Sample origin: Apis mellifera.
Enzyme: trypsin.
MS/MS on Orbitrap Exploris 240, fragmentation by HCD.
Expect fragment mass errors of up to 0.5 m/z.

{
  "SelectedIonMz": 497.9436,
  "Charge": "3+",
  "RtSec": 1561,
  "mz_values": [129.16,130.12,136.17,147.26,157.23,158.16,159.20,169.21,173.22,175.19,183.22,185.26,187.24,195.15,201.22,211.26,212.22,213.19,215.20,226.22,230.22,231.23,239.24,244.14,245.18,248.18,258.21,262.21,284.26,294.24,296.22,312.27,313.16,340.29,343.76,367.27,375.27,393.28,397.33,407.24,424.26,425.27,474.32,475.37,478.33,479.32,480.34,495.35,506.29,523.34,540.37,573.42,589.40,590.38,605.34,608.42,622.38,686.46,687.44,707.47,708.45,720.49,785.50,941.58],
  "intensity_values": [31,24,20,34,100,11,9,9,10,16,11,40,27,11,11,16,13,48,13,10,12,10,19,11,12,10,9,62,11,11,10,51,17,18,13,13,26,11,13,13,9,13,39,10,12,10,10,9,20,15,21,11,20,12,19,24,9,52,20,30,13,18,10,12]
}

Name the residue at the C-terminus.
Lysine [K].

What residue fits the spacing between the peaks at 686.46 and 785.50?
Observed 99.04, residue mass 99.07, matched to valine (V).

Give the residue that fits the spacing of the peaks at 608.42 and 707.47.
The residue mass of valine (V) is 99.07, which matches the gap of 99.05.

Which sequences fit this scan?
- ALQTHGVVPDVIDK: firm

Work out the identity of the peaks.
129.16 -> y1-H2O+, 147.26 -> y1+, 157.23 -> a2+, 185.26 -> b2+, 245.18 -> y2-NH3+, 262.21 -> y2+, 296.22 -> b3-NH3+, 343.76 -> y6++, 375.27 -> y3+, 393.28 -> y7++, 397.33 -> b4-NH3+, 474.32 -> y4+, 475.37 -> y4+ isotope, 523.34 -> a5+, 589.40 -> y5+, 608.42 -> b6+, 686.46 -> y6+, 687.44 -> y6+ isotope, 707.47 -> b7+, 708.45 -> b7+ isotope, 785.50 -> y7+, 941.58 -> y9+